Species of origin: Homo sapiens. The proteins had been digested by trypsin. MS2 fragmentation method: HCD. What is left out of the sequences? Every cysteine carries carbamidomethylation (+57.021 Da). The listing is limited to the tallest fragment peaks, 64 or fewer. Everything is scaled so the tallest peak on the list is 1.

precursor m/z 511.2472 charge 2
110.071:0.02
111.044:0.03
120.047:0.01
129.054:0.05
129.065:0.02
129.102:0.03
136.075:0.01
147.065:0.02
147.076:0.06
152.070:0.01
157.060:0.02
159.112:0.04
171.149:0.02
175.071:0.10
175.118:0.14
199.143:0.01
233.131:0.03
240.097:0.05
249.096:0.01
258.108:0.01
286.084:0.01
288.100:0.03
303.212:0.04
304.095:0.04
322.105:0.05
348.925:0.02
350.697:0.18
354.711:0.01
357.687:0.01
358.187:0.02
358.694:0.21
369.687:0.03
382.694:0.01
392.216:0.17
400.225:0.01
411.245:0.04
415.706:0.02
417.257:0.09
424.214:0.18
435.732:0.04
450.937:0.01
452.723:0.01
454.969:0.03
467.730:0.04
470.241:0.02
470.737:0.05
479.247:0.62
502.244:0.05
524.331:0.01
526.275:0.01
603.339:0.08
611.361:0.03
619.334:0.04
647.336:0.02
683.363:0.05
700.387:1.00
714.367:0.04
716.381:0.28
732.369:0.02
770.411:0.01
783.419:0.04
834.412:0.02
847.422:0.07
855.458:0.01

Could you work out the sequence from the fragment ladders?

Neutral precursor mass: 1020.480 Da, from m/z 511.2472 at charge 2+.

In the y series, reading runs from the C-terminus and begins at water plus a proton (19.018):
y1 175.118: +156.100 = R
y2 303.212: +128.094 = K
y3 417.257: +114.045 = N
y4 603.339: +186.082 = W
y5 700.387: +97.048 = P
y6 847.422: +147.035 = M(+15.99)
From: last y ion; to: whole peptide (MH+); difference: 174.07 = possibly S + S

b ions in order from the N-terminus, measured from a proton (1.007):
b2 175.071: +174.064 = possibly S + S
b3 322.105: +147.034 = M(+15.99)

These steps get as far as [gap 174.064]M[+15.9949]PWNKR, leaving the gaps open.

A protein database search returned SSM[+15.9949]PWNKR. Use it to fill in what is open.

174.064 = SS (calculated 174.064)
Whole peptide: calculated 1020.481 Da, measured 1020.480.

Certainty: 0.99
Fragment assignments: 147.076 a2, 157.060 b2-H2O, 175.071 b2, 175.118 y1, 258.108 b3-CH4SO, 303.212 y2, 304.095 b3-H2O, 322.105 b3, 350.697 y5²⁺, 392.216 y6-CH4SO²⁺, 400.225 y3-NH3, 415.706 y6-NH3²⁺, 417.257 y3, 424.214 y6²⁺, 435.732 y7-CH4SO²⁺, 467.730 y7²⁺, 479.247 precursor-CH4SO²⁺, 502.244 precursor-H2O²⁺, 526.275 internal-PWNK, 603.339 y4, 683.363 y5-NH3, 700.387 y5, 783.419 y6-CH4SO, 847.422 y6